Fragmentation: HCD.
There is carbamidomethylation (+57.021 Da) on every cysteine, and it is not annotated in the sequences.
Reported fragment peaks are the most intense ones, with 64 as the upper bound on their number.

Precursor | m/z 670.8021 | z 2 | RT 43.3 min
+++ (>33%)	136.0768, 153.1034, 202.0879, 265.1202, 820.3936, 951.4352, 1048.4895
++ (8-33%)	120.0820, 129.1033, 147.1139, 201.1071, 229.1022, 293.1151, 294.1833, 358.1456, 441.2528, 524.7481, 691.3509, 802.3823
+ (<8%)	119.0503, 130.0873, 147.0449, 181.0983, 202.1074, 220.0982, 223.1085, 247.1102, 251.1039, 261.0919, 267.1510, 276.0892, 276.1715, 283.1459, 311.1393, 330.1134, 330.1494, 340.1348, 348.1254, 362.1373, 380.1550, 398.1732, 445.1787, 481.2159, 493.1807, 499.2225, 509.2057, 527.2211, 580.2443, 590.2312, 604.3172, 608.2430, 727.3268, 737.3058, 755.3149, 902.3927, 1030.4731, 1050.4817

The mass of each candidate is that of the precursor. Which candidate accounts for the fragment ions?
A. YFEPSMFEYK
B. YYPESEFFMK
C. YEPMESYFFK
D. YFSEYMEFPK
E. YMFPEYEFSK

Answer: C
How many b and y ions match? 5 for A, 1 for B, 10 for C, 5 for D and 1 for E.

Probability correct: 0.99
Matched peaks:
120.08 → immonium F
129.10 → y1-H2O
130.09 → y1-NH3
136.08 → immonium Y
147.11 → y1
201.11 → internal-PM-CO
223.11 → internal-SY-CO
229.10 → internal-PM
251.10 → internal-SY
261.09 → internal-ME
265.12 → a2
276.17 → y2-H2O
283.15 → internal-YF-CO
293.12 → b2
294.18 → y2
311.14 → internal-YF
330.11 → internal-MES-H2O
340.13 → internal-EPM-H2O
348.13 → internal-MES
358.15 → internal-EPM
398.17 → internal-SYF
441.25 → y3
445.18 → internal-PMES
524.75 → y8++
527.22 → internal-ESYF
604.32 → y4
608.24 → internal-PMESY
691.35 → y5
755.31 → internal-PMESYF
802.38 → y6-H2O
820.39 → y6
951.44 → y7
1030.47 → y8-H2O
1048.49 → y8